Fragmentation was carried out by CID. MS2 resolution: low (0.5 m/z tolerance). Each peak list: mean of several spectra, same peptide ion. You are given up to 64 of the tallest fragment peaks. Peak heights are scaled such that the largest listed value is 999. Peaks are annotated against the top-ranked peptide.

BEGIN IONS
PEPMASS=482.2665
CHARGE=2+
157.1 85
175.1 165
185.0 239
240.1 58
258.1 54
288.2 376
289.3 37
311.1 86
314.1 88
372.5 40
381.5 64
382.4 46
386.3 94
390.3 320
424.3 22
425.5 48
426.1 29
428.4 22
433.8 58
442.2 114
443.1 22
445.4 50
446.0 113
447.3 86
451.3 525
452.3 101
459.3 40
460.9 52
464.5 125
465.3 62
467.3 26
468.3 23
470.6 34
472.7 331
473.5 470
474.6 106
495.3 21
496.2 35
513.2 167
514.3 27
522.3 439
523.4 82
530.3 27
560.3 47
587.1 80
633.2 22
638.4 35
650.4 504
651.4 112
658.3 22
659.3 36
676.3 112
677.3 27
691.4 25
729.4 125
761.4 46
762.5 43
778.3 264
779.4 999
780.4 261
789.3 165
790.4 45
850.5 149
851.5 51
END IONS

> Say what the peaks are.
175.1 y1
288.2 y2
451.3 y3
522.3 y4
650.4 y5
779.4 y6
390.3 y6++
850.5 y7
185.0 b2
314.1 b3
442.2 b4
513.2 b5
676.3 b6
789.3 b7
424.3 b4-H2O
495.3 b5-H2O
496.2 b5-NH3
658.3 b6-H2O
659.3 b6-NH3
157.1 a2 or y1-H2O
473.5 p-H2O++
443.1 b4 iso1
452.3 y3 iso1
514.3 b5 iso1
523.4 y4 iso1
651.4 y5 iso1
677.3 b6 iso1
780.4 y6 iso1
790.4 b7 iso1
851.5 y7 iso1

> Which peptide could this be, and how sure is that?
1. LAEQAYIR: 99%